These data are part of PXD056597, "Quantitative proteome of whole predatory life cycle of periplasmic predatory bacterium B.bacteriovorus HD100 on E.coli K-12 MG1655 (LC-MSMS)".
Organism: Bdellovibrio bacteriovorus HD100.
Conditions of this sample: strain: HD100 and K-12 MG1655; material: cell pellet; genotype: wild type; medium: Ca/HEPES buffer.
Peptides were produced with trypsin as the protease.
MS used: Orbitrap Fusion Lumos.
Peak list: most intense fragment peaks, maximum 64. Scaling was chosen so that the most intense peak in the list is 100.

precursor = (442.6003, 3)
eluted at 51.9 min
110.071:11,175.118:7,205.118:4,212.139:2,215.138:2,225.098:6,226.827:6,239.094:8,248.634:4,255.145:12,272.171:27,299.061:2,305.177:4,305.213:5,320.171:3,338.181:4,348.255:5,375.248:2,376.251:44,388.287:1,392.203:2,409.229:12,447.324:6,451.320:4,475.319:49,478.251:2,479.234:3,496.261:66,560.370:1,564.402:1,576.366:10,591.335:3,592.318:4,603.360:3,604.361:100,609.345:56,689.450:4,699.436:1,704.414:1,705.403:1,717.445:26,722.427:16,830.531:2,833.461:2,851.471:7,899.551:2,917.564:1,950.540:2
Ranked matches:
1. (+304.21)-AVEILSHPR: 0.99
Modified residues: a TMTpro tag on the N-terminus
Molecular formula: C53[13C]7H101N15[15N]2O16
Theoretical neutral mass: 1324.7788 Da
Precursor mass error: +0.2 ppm
Intensity explained: 94%
Bonds covered: 8 of 8
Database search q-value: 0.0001
Marked peaks:
110.071:11 (Imm-H),175.118:7 (y1),205.118:4 (y3++),212.139:2 (?),215.138:2 (?),225.098:6 (SH internal),226.827:6 (?),239.094:8 (?),248.634:4 (y4++),255.145:12 (y2-NH3),272.171:27 (y2),299.061:2 (?),305.177:4 (y5++),305.213:5 (cleaved tag),320.171:3 (LSH-H2O internal),338.181:4 (LSH internal),348.255:5 (a1),375.248:2 (?),376.251:44 (b1),388.287:1 (?),392.203:2 (y3-NH3),409.229:12 (y3),447.324:6 (a2),451.320:4 (?),475.319:49 (b2),478.251:2 (y4-H2O),479.234:3 (y4-NH3),496.261:66 (y4),560.370:1 (?),564.402:1 (?),576.366:10 (a3),591.335:3 (y5-H2O),592.318:4 (y5-NH3),603.360:3 (?),604.361:100 (b3),609.345:56 (y5),689.450:4 (a4),699.436:1 (b4-H2O),704.414:1 (y6-H2O),705.403:1 (y6-NH3),717.445:26 (b4),722.427:16 (y6),830.531:2 (b5),833.461:2 (y7-H2O),851.471:7 (y7),899.551:2 (b6-H2O),917.564:1 (b6),950.540:2 (y8)